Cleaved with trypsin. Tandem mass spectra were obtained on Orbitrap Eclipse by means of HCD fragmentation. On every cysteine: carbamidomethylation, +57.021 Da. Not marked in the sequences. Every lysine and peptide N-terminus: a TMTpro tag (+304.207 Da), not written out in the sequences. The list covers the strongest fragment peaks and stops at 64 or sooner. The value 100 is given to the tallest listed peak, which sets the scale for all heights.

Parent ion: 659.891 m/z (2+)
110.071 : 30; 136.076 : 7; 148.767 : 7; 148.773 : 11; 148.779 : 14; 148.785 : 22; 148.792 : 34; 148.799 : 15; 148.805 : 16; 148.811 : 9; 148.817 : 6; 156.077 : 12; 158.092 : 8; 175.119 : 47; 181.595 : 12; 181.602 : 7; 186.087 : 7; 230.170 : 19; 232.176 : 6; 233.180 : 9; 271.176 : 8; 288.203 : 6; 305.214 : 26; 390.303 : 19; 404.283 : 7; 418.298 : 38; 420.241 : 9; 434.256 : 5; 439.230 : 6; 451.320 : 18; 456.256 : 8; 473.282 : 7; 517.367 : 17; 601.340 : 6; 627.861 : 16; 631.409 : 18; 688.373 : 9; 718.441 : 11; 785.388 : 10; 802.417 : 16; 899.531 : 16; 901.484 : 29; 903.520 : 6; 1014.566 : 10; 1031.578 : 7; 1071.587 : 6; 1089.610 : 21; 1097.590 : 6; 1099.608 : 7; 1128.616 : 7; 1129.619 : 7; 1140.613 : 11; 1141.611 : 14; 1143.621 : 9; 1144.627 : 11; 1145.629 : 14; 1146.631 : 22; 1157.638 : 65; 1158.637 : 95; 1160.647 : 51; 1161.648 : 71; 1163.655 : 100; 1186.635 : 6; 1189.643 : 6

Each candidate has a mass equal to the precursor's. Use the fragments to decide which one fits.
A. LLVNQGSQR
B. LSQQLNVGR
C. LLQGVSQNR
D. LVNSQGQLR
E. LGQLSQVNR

Option D. Matched b and y ions stand at 3 for A, 3 for B, 3 for C, 13 for D and 3 for E.

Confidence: 99%
Matched peaks: 175.119 y(1); 418.298 b(1); 901.484 y(8); 305.214 intact tag; 390.303 a(1); 631.409 b(3); 517.367 b(2); 802.417 y(7); 718.441 b(4); 785.388 y(7)-NH3; 688.373 y(6); 158.092 y(1)-NH3; 456.256 y(4)-NH3; 271.176 y(2)-NH3; 1031.578 b(7); 473.282 y(4); 288.203 y(2); 903.520 b(6); 601.340 y(5)